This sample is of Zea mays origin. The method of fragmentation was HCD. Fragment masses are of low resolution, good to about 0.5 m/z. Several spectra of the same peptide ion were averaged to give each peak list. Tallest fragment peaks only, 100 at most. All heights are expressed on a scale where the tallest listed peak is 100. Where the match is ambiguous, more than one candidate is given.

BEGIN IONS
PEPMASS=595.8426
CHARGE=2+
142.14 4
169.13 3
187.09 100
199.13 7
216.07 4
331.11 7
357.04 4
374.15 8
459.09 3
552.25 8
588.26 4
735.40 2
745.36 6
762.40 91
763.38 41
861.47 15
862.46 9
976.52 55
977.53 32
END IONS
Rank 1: TLDVPIYITR 0.90
Monoisotopic mass: 1189.6707 Da
Share of listed intensity explained: 89%
Stretches of unproven order: T1-L2, P5-I6, Y7-R10
What each peak is:
187.09	a2
552.25	y4
745.36	y6-NH3
762.40	y6
763.38	y6 M+1
861.47	y7
862.46	y7 M+1
976.52	y8
977.53	y8 M+1